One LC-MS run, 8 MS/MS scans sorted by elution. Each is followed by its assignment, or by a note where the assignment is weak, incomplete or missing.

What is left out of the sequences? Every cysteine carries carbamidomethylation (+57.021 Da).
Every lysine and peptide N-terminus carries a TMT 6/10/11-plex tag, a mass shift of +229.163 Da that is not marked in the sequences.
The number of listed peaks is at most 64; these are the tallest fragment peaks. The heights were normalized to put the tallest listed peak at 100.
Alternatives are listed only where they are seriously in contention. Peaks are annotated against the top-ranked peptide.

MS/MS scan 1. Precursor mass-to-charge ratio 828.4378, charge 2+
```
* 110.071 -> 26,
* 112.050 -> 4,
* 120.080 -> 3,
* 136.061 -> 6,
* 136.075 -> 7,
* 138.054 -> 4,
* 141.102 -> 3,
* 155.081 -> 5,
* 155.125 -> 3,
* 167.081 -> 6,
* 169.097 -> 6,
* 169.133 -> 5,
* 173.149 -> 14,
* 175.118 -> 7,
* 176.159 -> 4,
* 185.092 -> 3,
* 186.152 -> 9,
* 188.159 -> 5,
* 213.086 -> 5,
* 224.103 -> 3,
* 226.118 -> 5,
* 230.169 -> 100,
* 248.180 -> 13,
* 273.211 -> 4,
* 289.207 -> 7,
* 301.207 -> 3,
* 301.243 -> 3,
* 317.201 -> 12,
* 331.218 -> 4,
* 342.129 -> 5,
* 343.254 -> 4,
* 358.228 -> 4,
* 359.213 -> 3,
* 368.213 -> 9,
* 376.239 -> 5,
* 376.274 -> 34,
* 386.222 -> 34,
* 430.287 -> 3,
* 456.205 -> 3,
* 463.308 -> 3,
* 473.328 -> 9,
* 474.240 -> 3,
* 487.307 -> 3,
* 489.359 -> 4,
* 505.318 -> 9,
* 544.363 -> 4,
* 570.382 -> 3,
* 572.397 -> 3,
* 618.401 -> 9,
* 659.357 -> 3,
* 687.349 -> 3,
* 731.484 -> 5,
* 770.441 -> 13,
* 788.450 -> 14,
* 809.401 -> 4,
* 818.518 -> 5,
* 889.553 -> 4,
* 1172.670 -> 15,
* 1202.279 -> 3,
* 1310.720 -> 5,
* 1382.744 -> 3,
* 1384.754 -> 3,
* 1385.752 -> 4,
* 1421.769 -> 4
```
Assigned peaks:
230.169 → whole tag
289.207 → a1
317.201 → b1
376.274 → y1
386.222 → b2-H3PO4
456.205 → a2
487.307 → y2-H2O
505.318 → y2
618.401 → y3
731.484 → y4
818.518 → y5
889.553 → y6
1172.670 → y9
Candidate: SS[Phospho]PGEASLLEK
Chance of being right: 0.99
Calculated mass: 1654.8585 Da | Share of listed intensity explained: 46%

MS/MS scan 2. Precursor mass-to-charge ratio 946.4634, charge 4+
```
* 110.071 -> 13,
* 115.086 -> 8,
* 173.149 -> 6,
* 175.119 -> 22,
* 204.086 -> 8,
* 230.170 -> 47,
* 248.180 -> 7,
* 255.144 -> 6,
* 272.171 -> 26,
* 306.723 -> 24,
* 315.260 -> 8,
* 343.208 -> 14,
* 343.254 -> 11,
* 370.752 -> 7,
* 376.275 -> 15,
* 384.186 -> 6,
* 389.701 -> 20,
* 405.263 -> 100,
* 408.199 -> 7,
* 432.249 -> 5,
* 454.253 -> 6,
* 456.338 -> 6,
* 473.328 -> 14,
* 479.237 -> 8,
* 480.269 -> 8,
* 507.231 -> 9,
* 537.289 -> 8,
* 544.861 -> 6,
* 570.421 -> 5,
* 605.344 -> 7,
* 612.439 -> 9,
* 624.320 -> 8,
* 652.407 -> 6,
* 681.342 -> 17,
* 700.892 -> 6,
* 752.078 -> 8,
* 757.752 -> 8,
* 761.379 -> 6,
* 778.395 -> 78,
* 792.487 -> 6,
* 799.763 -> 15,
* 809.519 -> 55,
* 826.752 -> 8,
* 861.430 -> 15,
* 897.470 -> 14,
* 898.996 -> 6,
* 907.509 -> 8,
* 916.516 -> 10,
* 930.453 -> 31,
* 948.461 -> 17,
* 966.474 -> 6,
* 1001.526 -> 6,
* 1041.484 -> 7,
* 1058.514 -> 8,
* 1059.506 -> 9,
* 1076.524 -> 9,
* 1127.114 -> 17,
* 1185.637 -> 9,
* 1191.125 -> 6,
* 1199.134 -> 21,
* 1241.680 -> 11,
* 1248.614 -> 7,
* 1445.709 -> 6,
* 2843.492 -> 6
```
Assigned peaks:
110.071 → imm(H)
175.119 → y1
230.170 → whole tag
255.144 → y2-NH3
272.171 → y2
306.723 → b3^2+
315.260 → a1
343.208 → y3
343.254 → b1
370.752 → b4^2+
389.701 → y8^2+
405.263 → b5-H3PO4^2+
454.253 → b5^2+
456.338 → b2
480.269 → y4
507.231 → internal PGSGHA
537.289 → y5
612.439 → b3
624.320 → y6
681.342 → y7
778.395 → y8
809.519 → b5-H3PO4
861.430 → y9-H3PO4
948.461 → y10-H3PO4
1076.524 → y11-H3PO4
1127.114 → b19-H3PO4^2+
1199.134 → b21-H3PO4^2+
Candidate: LLRQS[Phospho]PPLPGREEEPGLGDSGIQST[Phospho]PGSGHAPR picked at isotope +1
Chance of being right: 0.95
Calculated mass: 3780.8189 Da | Share of listed intensity explained: 65%

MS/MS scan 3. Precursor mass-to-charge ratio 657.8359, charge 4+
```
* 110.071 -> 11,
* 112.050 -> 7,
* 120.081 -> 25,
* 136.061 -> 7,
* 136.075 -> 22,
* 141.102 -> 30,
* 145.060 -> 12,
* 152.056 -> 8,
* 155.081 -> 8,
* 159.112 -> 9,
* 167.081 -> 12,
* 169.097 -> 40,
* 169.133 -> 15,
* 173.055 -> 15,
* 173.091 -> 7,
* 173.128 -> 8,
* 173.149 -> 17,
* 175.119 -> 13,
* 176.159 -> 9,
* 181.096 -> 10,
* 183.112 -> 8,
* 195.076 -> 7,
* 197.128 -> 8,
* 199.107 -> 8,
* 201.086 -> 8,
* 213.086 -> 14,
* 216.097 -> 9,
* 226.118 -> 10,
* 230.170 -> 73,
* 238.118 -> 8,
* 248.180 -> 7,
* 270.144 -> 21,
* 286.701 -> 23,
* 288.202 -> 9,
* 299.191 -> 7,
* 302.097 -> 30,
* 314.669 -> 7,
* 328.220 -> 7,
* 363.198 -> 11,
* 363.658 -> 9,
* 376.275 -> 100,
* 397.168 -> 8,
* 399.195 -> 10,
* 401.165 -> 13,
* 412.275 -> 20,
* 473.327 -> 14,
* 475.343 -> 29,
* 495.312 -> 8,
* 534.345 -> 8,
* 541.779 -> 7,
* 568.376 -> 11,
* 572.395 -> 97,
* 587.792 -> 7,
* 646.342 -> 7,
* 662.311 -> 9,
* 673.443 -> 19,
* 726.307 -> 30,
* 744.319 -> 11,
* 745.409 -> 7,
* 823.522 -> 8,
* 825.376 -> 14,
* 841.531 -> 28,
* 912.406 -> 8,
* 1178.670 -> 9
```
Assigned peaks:
216.097 → internal SGA
230.170 → whole tag
270.144 → internal PAT
286.701 → y3^2+
302.097 → internal N[Deamidated]GE
328.220 → y4-H2O^2+
376.275 → y1
397.168 → b1
401.165 → internal VN[Deamidated]GE
412.275 → b2-H3PO4
475.343 → y2
572.395 → y3
646.342 → b4-H3PO4
673.443 → y4
726.307 → b4-H2O
744.319 → b4
745.409 → b5-H3PO4
823.522 → y6-H2O
825.376 → b5-H2O
841.531 → y6
912.406 → b6-H2O
Candidate: S[Phospho]LM[Oxidation]SVSGAETVN[Deamidated]GEVPATPVK
Chance of being right: 0.80
Close rivals: S[Phospho]LM[Oxidation]SVSGAETVNGEVPATPVK picked at isotope +1, 0.10
A deamidated peptide is hard to tell from a heavier isotope of the unmodified one.

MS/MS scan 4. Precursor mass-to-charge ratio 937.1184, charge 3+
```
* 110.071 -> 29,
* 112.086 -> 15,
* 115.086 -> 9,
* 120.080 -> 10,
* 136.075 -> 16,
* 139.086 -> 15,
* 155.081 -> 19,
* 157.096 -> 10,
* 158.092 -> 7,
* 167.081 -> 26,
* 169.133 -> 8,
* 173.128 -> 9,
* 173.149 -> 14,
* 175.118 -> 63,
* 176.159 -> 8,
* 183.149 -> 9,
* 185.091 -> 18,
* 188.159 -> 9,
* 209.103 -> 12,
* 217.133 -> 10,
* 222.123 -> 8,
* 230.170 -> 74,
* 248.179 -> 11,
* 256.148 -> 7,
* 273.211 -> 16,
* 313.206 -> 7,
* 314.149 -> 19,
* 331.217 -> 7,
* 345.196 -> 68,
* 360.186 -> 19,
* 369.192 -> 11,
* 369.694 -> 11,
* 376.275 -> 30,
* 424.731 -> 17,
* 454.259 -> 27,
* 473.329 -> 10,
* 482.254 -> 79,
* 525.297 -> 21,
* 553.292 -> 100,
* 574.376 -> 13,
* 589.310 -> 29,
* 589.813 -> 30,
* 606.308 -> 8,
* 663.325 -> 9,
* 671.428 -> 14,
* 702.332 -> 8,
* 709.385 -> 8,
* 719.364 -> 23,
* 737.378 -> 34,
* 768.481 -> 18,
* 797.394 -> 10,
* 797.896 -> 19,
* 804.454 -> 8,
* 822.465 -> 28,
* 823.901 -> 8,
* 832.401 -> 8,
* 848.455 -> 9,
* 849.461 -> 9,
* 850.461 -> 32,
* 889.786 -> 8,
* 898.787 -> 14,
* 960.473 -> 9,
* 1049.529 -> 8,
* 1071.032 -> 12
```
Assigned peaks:
110.071 → imm(H)
112.086 → imm(R-NH3)
120.080 → imm(F)
157.096 → internal PS-CO
158.092 → y1-NH3
167.081 → internal PS-H2O
175.118 → y1
185.091 → internal PS
209.103 → internal HA
230.170 → whole tag
313.206 → y2-H2O
331.217 → y2
345.196 → b1
360.186 → b5-H2O^2+
369.192 → b5^2+
369.694 → b5^2+ M+1
424.731 → y7^2+
454.259 → a2
482.254 → b2
525.297 → a3
553.292 → b3
589.310 → y10^2+
589.813 → y10^2+ M+1
709.385 → a5
719.364 → b5-H2O
737.378 → b5
797.394 → y14^2+
797.896 → y14^2+ M+1
822.465 → a6
848.455 → y7
849.461 → y7 M+1
850.461 → b6
960.473 → y8-NH3
Candidate: DHAPSIPTS[Phospho]PFGDSLESSTELRR picked at isotope +1
Chance of being right: 0.70
Close rivals: DHAPSIPT[Phospho]SPFGDSLESSTELRR picked at isotope +1, 0.20
These differ only in where the modification sits.

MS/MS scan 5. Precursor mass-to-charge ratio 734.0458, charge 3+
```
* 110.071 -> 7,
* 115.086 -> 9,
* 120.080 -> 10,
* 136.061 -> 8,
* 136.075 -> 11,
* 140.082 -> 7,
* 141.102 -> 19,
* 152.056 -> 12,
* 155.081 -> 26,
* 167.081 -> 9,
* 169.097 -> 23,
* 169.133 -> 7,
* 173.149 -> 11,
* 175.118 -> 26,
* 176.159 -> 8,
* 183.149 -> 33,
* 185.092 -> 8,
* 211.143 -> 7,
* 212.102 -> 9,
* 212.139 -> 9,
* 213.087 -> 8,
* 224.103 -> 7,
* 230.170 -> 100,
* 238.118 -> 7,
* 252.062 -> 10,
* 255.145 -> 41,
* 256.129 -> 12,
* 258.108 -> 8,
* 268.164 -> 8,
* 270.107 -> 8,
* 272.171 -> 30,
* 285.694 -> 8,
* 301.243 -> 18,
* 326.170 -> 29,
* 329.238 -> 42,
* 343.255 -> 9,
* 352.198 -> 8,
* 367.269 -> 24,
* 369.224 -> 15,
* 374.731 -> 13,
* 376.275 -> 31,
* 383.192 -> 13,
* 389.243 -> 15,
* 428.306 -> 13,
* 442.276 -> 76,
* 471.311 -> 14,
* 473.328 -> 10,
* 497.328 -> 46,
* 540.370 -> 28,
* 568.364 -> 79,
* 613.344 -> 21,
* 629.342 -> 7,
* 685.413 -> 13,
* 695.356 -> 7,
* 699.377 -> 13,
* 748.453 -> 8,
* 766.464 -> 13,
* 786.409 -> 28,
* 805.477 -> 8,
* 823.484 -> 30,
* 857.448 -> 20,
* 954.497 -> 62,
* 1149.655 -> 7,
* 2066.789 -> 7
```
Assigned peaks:
141.102 → internal AP-CO
155.081 → internal GP
169.097 → internal AP
175.118 → y1
183.149 → internal PL-CO
185.092 → internal DP-CO
211.143 → internal PL
213.087 → internal DP
230.170 → whole tag
238.118 → internal PTG-H2O
255.145 → y2-NH3
256.129 → internal PTG
258.108 → internal AAD
268.164 → internal GPL
272.171 → y2
301.243 → a1
326.170 → internal PLD
329.238 → b1
383.192 → internal GPLD
428.306 → b2
442.276 → y4
497.328 → b3-H3PO4
568.364 → b4-H3PO4
699.377 → y7
766.464 → b6-H3PO4
786.409 → y8
823.484 → b7-H3PO4
857.448 → y9
954.497 → y10
Candidate: VVS[Phospho]APTGPLDPASAADGLPR
Chance of being right: 0.98
Calculated mass: 2199.1140 Da | Share of listed intensity explained: 68%

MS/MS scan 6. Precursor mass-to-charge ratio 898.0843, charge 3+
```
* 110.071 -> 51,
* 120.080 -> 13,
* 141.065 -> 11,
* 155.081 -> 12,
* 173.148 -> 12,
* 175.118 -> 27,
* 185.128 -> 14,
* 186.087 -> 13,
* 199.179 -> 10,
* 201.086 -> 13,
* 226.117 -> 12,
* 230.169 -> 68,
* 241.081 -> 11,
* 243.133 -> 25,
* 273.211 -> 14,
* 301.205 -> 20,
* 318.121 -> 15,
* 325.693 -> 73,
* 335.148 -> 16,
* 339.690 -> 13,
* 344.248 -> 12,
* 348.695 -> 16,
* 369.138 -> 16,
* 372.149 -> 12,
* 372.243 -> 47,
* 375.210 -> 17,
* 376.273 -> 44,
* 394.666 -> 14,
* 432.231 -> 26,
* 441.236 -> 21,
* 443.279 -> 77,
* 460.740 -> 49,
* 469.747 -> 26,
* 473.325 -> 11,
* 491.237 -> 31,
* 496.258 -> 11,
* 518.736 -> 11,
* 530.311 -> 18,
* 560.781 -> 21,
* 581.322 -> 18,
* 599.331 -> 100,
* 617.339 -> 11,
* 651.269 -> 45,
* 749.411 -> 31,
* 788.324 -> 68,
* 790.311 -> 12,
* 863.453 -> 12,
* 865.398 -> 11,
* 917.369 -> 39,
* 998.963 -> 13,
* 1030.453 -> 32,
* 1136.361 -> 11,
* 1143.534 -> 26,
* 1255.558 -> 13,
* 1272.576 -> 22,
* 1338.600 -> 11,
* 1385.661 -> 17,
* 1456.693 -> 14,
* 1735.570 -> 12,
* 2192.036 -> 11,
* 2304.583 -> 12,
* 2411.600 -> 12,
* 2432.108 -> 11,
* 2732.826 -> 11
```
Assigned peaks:
110.071 → imm(H)
175.118 → y1
185.128 → internal AL
186.087 → internal AGG
201.086 → internal AE
226.117 → internal PAG
230.169 → whole tag
243.133 → internal LE
273.211 → a1
301.205 → b1
318.121 → y2-NH3
335.148 → y2
344.248 → a2
372.243 → b2
394.666 → y6^2+
443.279 → b3
491.237 → y4
530.311 → b4
599.331 → b5-H3PO4
651.269 → y5
788.324 → y6
865.398 → b7
917.369 → y7
1030.453 → y8
1143.534 → y9
1255.558 → y10-NH3
1272.576 → y10
1385.661 → y11
1456.693 → y12
Candidate: AAASS[Phospho]PAGGGAEALELLEHCGVCR
Chance of being right: 0.99
Calculated mass: 2691.2349 Da | Share of listed intensity explained: 58%

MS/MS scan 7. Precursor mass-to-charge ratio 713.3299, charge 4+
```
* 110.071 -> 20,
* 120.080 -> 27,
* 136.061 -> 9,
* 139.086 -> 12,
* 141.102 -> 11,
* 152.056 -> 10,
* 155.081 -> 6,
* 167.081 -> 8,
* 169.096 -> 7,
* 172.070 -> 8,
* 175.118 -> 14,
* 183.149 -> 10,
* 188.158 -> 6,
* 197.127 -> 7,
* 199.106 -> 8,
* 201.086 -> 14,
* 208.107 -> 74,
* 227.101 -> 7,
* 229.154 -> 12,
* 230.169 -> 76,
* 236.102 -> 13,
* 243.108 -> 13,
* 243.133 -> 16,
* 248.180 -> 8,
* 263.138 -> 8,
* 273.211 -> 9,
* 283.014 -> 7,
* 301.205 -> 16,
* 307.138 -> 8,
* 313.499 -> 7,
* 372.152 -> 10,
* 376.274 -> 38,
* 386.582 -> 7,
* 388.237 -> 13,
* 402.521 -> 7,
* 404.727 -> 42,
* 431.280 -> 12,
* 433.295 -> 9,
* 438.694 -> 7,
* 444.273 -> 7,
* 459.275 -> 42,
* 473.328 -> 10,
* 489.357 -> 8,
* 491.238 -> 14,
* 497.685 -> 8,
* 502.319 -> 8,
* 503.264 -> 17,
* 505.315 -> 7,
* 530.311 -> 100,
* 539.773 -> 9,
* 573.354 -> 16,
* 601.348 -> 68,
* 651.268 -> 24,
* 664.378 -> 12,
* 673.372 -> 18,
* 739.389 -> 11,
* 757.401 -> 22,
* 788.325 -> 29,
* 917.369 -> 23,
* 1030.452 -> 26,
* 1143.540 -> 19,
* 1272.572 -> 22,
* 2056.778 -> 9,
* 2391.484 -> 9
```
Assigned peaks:
110.071 → imm(H)
141.102 → internal PA-CO
169.096 → internal PA
172.070 → internal GGG
175.118 → y1
201.086 → internal AE
230.169 → whole tag
243.108 → internal AGGG
243.133 → internal LE
273.211 → a1
301.205 → b1
388.237 → b2
431.280 → a3
459.275 → b3
491.238 → y4
502.319 → a4
530.311 → b4
573.354 → a5
601.348 → b5
651.268 → y5
757.401 → b7-H3PO4
788.325 → y6
917.369 → y7
1030.452 → y8
1143.540 → y9
1272.572 → y10
Candidate: ASAAASS[Phospho]PAGGGAEALELLEHCGVCR
Chance of being right: 0.85
Close rivals: ASAAAS[Phospho]SPAGGGAEALELLEHCGVCR, 0.10
These differ only in where the modification sits.
Calculated mass: 2849.3040 Da | Share of listed intensity explained: 56%

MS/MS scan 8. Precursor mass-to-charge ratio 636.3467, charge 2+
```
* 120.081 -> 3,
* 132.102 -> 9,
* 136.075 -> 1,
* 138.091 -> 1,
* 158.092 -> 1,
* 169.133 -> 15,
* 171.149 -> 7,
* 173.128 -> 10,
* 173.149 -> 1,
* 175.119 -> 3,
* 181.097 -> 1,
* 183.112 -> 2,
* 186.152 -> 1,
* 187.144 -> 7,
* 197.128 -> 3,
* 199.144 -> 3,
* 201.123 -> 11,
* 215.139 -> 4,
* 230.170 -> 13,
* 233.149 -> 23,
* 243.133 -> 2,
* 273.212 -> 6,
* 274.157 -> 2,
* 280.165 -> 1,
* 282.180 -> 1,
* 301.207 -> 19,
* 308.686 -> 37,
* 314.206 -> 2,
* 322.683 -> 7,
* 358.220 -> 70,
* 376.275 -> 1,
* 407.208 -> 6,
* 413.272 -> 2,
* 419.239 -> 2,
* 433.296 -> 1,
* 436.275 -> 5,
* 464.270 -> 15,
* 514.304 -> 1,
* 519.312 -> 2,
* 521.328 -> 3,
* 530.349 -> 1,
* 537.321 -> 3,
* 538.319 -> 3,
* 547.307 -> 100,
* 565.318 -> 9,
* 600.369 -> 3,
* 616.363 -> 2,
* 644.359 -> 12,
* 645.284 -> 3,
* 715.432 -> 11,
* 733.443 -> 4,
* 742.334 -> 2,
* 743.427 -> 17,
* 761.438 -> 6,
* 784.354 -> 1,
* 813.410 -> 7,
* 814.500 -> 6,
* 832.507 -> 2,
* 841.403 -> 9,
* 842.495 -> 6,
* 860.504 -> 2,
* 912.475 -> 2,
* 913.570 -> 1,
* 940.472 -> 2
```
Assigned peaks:
132.102 → y1
136.075 → imm(Y)
169.133 → internal PV-CO
171.149 → internal VV-CO
173.128 → internal VT-CO
183.112 → internal VT-H2O
197.128 → internal PV
199.144 → internal VV
201.123 → internal VT
215.139 → y2-H2O
230.170 → whole tag
233.149 → y2
273.212 → a1
301.207 → b1
314.206 → y3-H2O
413.272 → y4-H2O
436.275 → a2
464.270 → b2
530.349 → y5
547.307 → b3-H3PO4
644.359 → b4-H3PO4
645.284 → b3
742.334 → b4
743.427 → b5-H3PO4
813.410 → a5
841.403 → b5
842.495 → b6-H3PO4
912.475 → a6
940.472 → b6
Candidate: AYT[Phospho]PVVVTL
Chance of being right: 0.99
Calculated mass: 1270.6777 Da | Share of listed intensity explained: 60%

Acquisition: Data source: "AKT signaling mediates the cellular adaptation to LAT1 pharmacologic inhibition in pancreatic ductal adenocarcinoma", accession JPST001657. Sample source (organism): Homo sapiens. The study asks how pancreatic cancer cells adapt to pharmacologic inhibition of the amino acid transporter LAT1. MIA PaCa-2 cells were treated with the LAT1 inhibitor JPH203, and a second experiment combined it with the AKT inhibitor MK-2206. Each experiment is one TMT-multiplexed set: the phosphoproteomics set was enriched by IMAC and run as several fractions, and the combination set was run as two runs. Digested with trypsin. Mass spectrometer used: Q Exactive.